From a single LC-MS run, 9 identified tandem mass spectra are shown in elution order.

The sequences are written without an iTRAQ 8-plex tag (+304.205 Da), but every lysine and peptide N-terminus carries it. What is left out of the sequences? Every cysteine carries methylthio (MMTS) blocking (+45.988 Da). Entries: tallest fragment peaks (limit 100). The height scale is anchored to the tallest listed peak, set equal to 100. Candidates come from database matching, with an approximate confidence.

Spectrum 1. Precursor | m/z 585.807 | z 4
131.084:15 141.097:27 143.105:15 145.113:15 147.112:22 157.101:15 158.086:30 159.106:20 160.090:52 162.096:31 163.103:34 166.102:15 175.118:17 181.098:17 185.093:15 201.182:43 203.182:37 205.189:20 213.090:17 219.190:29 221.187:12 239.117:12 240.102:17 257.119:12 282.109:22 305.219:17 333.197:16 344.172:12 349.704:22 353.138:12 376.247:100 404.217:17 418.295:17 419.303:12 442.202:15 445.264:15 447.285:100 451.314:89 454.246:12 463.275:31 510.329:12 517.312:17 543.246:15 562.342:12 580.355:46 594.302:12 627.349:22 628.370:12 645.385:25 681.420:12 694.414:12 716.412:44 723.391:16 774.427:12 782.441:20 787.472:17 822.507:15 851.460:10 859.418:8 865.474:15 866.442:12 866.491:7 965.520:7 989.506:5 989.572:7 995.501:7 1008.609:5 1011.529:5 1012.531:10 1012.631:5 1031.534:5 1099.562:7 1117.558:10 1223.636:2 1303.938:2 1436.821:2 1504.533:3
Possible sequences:
#1 AAPTAASDQPDSAATTEK	0.99
Theoretical neutral mass: 2339.2066 Da
Explained intensity: 33%
Protein match: Partner of Y14 and mago (PYM1, Q9BRP8)
Annotated peaks: 447.285 [b2], 376.247 [b1], 451.314 [y1], 580.355 [y2], 716.412 [b5], 645.385 [b4], 782.441 [y4], 787.472 [b6], 454.246 [y6-NH3++], 562.342 [y2-H2O], 681.420 [y3], 1117.558 [b9], 1099.562 [b9-H2O], 989.506 [b8], 1223.636 [y9]

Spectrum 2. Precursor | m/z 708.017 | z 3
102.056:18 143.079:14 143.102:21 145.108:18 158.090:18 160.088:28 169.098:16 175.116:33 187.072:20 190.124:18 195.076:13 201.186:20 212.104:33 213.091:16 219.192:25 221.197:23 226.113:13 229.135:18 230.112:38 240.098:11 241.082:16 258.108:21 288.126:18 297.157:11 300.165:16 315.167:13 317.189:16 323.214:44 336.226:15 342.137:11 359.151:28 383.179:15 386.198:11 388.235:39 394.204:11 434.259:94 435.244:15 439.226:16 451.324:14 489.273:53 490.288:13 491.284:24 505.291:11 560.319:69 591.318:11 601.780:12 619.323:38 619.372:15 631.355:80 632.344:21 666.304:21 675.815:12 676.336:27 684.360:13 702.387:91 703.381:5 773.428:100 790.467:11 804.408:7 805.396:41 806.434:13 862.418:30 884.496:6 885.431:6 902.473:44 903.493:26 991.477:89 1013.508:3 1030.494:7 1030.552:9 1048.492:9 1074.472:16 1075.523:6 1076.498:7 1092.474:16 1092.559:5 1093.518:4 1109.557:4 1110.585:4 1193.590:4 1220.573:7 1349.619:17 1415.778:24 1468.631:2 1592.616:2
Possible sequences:
#1 EGQGEGETQEAAAATAAAR	0.99
Theoretical neutral mass: 2121.0241 Da
Explained intensity: 57%
Protein match: Epiplakin (EPPK1, P58107)
Annotated peaks: 773.428 [y9], 434.259 [b1], 702.387 [y8], 991.477 [b7], 631.355 [y7], 560.319 [y6], 489.273 [y5], 902.473 [y10], 805.396 [b5], 388.235 [y4], 230.112 [internal TQ], 619.323 [b3], 175.116 [y1], 212.104 [internal TQ-H2O], 862.418 [b6], 491.284 [b2], 258.108 [internal QE], 187.072 [internal GE], 102.056 [imm E], 158.090 [y1-NH3], 1349.619 [b10], 317.189 [y3], 300.165 [y3-NH3], 315.167 [internal AAAT], 240.098 [internal QE-H2O], 1220.573 [b9], 885.431 [y10-NH3], 1013.508 [y11-NH3]

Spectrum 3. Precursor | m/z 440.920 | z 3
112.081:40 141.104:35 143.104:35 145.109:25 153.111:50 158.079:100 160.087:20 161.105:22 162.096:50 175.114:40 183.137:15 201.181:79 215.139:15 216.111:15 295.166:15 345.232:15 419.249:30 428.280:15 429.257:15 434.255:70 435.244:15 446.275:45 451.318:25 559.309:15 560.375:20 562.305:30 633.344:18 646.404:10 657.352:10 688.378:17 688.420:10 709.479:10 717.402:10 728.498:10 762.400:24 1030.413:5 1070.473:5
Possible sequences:
#1 EQAELTGLR	0.98
Theoretical neutral mass: 1319.7352 Da
Explained intensity: 21%
Protein match: Serine/threonine-protein phosphatase PGAM5, mitochondrial (PGAM5, Q96HS1)
Annotated peaks: 434.255 [b1], 446.275 [y4], 562.305 [b2], 762.400 [b4], 633.344 [b3], 435.244 [p-NH3+++]

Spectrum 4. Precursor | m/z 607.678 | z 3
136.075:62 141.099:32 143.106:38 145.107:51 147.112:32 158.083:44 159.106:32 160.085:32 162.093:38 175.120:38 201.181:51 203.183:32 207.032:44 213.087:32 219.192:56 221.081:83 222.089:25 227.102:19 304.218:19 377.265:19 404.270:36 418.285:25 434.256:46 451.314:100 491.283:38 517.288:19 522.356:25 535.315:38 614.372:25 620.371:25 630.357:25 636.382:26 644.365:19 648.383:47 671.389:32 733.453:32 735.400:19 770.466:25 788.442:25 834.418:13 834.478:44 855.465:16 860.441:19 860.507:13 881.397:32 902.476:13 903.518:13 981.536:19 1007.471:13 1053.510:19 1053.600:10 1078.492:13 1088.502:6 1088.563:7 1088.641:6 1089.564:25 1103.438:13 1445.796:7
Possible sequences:
#1 ETIPDIDPNAK	0.98
Theoretical neutral mass: 1820.0141 Da
Explained intensity: 16%
Protein match: Coatomer subunit alpha (COPA, P53621)
Annotated peaks: 451.314 [y1], 648.383 [b3], 434.256 [b1], 733.453 [y4], 522.356 [y2], 517.288 [b2-H2O], 1088.563 [b7]

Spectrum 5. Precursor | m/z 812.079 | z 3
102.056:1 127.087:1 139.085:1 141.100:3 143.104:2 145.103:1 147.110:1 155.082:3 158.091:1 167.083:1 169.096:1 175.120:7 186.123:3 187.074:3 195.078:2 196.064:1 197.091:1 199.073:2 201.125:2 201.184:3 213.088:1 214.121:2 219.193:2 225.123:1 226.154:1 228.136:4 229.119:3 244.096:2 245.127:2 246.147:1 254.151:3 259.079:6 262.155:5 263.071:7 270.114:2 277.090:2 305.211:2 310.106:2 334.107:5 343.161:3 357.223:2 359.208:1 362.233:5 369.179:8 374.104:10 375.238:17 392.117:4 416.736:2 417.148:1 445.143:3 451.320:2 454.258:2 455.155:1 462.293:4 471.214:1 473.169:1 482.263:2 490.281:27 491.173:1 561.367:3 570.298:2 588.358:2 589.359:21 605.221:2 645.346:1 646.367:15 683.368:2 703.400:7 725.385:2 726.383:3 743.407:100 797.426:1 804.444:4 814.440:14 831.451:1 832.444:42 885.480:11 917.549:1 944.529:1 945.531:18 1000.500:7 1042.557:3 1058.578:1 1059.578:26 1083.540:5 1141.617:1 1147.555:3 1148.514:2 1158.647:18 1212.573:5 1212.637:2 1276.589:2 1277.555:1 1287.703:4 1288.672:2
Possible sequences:
#1 GQVGGEINVEM[Oxidation]DAAPGVDLSR	0.99
Theoretical neutral mass: 2433.2113 Da
Explained intensity: 74%
Protein match: Keratin, type I cytoskeletal 17 (KRT17, Q04695)
Annotated peaks: 743.407 [y7], 832.444 [b6], 1059.578 [b8], 589.359 [b3], 1158.647 [b9], 945.531 [b7], 375.238 [y3], 814.440 [y8], 885.480 [y9], 369.179 [internal PGVD], 175.120 [y1], 703.400 [b5], 1000.500 [y10], 263.071 [internal M[Oxidation]D], 362.233 [b1], 262.155 [y2], 1083.540 [y11-CH4SO], 334.107 [internal M[Oxidation]DA], 462.293 [a2], 1287.703 [b10], 228.136 [internal QV], 229.119 [internal VE], 186.123 [internal NV-CO], 561.367 [a3], 726.383 [y7-NH3], 254.151 [internal PGV], 155.082 [internal PG], 343.161 [internal NVE], 1147.555 [y11], 1042.557 [b8-NH3], 187.074 [internal GE], 1276.589 [y12], 214.121 [internal NV], 244.096 [internal GGE], 725.385 [y7-H2O], 357.223 [y3-H2O], 245.127 [y2-NH3], 482.263 [internal PGVDL], 201.125 [internal LS], 169.096 [internal AP], 1141.617 [b9-NH3], 797.426 [y8-NH3], 102.056 [imm E], 158.091 [y1-NH3], 127.087 [internal PG-CO]

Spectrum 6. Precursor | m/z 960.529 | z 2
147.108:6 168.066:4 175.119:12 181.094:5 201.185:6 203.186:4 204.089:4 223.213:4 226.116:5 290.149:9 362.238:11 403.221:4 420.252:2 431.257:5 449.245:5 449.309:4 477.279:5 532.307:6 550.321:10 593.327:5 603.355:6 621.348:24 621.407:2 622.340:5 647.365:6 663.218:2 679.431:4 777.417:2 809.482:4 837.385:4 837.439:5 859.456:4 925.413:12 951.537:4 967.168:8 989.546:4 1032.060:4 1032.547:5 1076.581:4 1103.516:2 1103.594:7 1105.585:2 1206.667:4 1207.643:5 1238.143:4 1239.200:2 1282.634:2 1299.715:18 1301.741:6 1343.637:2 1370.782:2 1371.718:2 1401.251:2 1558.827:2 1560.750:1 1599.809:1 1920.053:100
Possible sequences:
#1 GSTAPVGGGAFPTIVER	0.90
Theoretical neutral mass: 1919.0419 Da
Explained intensity: 56%
Protein match: Protein disulfide-isomerase A6 (PDIA6, Q15084)
Annotated peaks: 1920.053 [p], 621.348 [b4], 1299.715 [y13], 175.119 [y1], 362.238 [b1], 550.321 [b3], 1103.594 [y11], 532.307 [b3-H2O], 603.355 [b4-H2O], 431.257 [b2-H2O], 593.327 [y12-NH3++], 951.537 [p-H2O++], 989.546 [y9], 1206.667 [b11], 1558.827 [y16]

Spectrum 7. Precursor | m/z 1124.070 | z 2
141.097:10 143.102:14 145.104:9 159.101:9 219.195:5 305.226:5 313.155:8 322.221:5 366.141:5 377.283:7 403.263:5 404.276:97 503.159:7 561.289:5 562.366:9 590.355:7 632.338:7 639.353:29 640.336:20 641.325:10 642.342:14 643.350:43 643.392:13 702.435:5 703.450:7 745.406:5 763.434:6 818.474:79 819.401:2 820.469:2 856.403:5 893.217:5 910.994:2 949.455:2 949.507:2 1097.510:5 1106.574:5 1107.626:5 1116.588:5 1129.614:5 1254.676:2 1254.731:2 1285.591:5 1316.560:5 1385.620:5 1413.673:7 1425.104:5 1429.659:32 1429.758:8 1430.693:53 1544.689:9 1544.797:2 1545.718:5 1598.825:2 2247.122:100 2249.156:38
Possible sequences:
#1 VWLDPNETNEIANANSR	0.90
Theoretical neutral mass: 2246.1234 Da
Explained intensity: 45%
Protein match: Large ribosomal subunit protein eL19 (RPL19, P84098)
Annotated peaks: 2247.122 [p], 404.276 [b1], 818.474 [b4], 1429.659 [y13], 562.366 [a2], 1544.689 [y14], 590.355 [b2], 703.450 [b3], 745.406 [y7], 1598.825 [b11-NH3]

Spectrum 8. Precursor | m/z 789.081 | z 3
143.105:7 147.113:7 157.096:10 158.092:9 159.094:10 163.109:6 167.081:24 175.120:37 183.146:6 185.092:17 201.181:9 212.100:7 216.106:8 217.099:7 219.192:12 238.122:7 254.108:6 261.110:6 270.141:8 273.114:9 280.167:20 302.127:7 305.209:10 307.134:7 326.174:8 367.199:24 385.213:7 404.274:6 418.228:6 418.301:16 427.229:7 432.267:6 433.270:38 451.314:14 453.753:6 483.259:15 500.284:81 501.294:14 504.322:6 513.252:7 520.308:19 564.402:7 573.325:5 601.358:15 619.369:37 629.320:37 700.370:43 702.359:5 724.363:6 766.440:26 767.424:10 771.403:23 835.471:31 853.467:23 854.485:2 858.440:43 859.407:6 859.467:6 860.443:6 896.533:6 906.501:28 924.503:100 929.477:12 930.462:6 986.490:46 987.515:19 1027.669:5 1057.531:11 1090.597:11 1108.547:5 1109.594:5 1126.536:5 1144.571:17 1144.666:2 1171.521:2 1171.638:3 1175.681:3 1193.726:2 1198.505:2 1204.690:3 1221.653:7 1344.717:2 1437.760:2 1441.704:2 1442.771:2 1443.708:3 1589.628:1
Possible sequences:
#1 QSVFSAPSLSAGASAAEPLDR	0.99
Theoretical neutral mass: 2364.2228 Da
Explained intensity: 66%
Protein match: Inositol 1,4,5-trisphosphate-gated calcium channel ITPR3 (ITPR3, Q14573)
Annotated peaks: 924.503 [b6], 500.284 [y4], 986.490 [y10], 858.440 [y8], 700.370 [y6], 433.270 [b1], 619.369 [b3], 629.320 [y5], 175.120 [y1], 835.471 [b5-H2O], 906.501 [b6-H2O], 766.440 [b4], 167.081 [internal PS-H2O], 771.403 [y7], 853.467 [b5], 520.308 [b2], 1144.571 [y12], 185.092 [internal PS], 483.259 [y4-NH3], 601.358 [b3-H2O], 929.477 [y9], 1090.597 [b8-H2O], 1057.531 [y11], 157.096 [internal PS-CO], 158.092 [y1-NH3], 326.174 [internal PLD], 385.213 [y3-H2O], 1126.536 [y12-H2O], 1441.704 [y15]

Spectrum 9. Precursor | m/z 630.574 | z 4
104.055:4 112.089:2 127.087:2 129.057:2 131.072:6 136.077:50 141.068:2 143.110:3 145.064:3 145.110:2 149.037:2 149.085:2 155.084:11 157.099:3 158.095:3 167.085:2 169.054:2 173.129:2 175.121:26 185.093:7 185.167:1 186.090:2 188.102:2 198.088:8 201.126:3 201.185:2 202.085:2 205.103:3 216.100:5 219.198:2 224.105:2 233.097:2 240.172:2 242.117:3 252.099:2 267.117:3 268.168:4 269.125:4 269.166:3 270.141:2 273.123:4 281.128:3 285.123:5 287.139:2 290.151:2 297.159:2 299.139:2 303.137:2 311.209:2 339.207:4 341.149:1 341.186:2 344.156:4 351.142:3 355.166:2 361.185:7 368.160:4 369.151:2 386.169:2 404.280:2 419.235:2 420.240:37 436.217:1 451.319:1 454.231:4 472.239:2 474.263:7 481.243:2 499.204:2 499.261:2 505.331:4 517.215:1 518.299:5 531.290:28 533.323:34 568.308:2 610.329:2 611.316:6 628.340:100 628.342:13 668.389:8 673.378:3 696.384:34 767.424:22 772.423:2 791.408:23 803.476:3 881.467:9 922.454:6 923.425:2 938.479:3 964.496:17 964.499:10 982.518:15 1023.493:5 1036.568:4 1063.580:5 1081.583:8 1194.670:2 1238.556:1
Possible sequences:
#1 DLYANTVLSGGTTMYPGIADR	0.99
Theoretical neutral mass: 2518.2680 Da
Explained intensity: 60%
Annotated peaks: 136.077 [imm Y], 420.240 [b1], 696.384 [b3], 533.323 [b2], 531.290 [y5], 175.121 [y1], 791.408 [y7], 767.424 [b4], 982.518 [b6], 628.342 [y6], 964.499 [b6-H2O], 881.467 [b5], 198.088 [internal NT-H2O], 1081.583 [b7], 668.389 [a3], 474.263 [y4], 361.185 [y3], 611.316 [y6-NH3], 922.454 [y8], 1063.580 [b7-H2O], 1023.493 [y9], 216.100 [internal NT], 273.123 [y2-NH3], 505.331 [a2], 344.156 [y3-NH3], 268.168 [internal PGI], 454.231 [internal PGIAD], 104.055 [imm M], 201.126 [internal TV], 158.095 [y1-NH3], 205.103 [internal TM-CO], 610.329 [y6-H2O], 1194.670 [b8], 173.129 [internal TV-CO], 188.102 [internal NT-CO], 233.097 [internal TM], 290.151 [y2], 112.089 [imm R-NH3]

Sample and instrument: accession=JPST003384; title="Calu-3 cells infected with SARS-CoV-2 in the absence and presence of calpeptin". This sample is of Homo sapiens origin. Conditions of this sample: strain: Calu-3; material: cells. The proteins underwent trypsin digestion. What were the spectra measured on? TripleTOF 5600.